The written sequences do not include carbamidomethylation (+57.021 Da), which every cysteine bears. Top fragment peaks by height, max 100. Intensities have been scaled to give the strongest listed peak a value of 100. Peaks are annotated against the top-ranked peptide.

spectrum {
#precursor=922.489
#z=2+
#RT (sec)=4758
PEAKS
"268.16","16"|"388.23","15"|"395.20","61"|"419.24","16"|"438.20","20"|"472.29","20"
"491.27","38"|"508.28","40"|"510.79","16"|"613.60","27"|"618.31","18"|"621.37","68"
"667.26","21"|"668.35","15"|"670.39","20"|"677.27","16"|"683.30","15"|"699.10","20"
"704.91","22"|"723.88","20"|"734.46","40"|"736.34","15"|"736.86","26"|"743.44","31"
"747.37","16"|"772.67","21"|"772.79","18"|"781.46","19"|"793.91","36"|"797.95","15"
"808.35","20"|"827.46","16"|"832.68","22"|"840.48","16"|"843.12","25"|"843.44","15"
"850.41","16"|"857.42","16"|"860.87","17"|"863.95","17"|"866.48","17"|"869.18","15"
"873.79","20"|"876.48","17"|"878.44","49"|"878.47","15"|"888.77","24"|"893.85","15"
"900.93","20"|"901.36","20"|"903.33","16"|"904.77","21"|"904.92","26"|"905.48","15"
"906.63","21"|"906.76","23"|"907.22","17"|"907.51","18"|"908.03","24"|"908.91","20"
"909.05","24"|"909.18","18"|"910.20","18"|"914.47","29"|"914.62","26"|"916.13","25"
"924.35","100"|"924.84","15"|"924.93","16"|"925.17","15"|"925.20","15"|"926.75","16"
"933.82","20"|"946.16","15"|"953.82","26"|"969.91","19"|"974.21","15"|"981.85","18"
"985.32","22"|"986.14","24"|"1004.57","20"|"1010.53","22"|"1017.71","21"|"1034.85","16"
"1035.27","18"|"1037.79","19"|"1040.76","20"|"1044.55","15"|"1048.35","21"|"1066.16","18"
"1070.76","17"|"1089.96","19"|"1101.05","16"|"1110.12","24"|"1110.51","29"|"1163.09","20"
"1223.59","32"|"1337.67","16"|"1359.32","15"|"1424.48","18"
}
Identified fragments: 621.37 -> b6 | 395.20 -> b4 | 734.46 -> b7 | 508.28 -> b5 | 491.27 -> y4 | 793.91 -> y13²⁺ | 1223.59 -> y10 | 1110.51 -> y9 | 668.35 -> b12-H2O²⁺
Best hit: SGLHIIIFDEIDAICK
Match confidence: 0.60
Precursor neutral mass: 1842.963 Da

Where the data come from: The origin of the sample is Homo sapiens. Experimental condition: material: esophagogastric junction tissue. Proteolysis: trypsin. Tandem mass spectra were obtained on autoflex.